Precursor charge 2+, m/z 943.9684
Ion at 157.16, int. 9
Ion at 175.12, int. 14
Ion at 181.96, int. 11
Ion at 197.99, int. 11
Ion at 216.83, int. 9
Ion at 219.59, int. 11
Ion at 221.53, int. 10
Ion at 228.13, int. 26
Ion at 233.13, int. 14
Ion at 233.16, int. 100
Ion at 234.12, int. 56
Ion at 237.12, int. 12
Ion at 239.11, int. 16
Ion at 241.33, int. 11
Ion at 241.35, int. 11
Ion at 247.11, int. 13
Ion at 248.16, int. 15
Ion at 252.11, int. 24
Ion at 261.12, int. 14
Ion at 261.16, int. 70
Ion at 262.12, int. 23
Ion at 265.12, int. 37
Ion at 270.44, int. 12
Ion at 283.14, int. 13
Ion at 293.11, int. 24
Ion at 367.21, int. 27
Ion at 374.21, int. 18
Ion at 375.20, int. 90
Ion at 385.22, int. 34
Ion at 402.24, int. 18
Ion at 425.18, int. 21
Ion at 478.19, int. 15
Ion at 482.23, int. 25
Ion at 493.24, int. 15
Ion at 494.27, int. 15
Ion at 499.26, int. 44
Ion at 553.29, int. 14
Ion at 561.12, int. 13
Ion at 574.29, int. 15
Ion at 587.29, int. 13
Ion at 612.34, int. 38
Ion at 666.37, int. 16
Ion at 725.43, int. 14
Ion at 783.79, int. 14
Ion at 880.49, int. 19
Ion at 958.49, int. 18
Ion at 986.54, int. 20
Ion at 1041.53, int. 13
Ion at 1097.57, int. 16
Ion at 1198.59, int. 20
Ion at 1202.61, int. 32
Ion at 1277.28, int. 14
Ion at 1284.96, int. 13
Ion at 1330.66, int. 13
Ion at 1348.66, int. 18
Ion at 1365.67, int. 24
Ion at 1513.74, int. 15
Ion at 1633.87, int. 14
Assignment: FLNFYSENFIINHTK
Match confidence: 99%
Competing matches: nothing close
Modifications: none
Theoretical neutral mass: 1885.9363 Da
Precursor mass error: -7.4 ppm
Protein match: KAP P-loop domain protein (Fjoh_3630, A5FDT3)
Position in protein: 421-435
Precursor neutral mass: 1885.922 Da
Fragment ions: [(248.16, "y_2 +TK"), (385.22, "y_3 +H"), (499.26, "y_4 +N"), (612.34, "y_5 +I"), (725.43, "y_6 +I"), (986.54, "y_8 +NF"), (1202.61, "y_10 +SE"), (1365.67, "y_11 +Y"), (261.16, "b_2 +FL"), (375.20, "b_3 +N"), (367.21, "y_3-H2O"), (482.23, "y_4-NH3"), (1097.57, "y_9-H2O"), (1348.66, "y_11-NH3"), (233.16, "a_2"), (228.13, "LN internal"), (234.12, "NF-CO internal"), (239.11, "HT internal"), (252.11, "NH internal"), (262.12, "NF internal"), (425.18, "NFY internal"), (478.19, "SENF internal")]

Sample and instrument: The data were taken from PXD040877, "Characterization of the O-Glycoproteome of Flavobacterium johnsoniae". The sample was sourced from Flavobacterium johnsoniae UW101. Experimental condition: strain: UW101; material: soluble fraction; extract: SDS-PAGE gel bands, trypsin digest. Digest: trypsin. Source instrument: Orbitrap Fusion Lumos.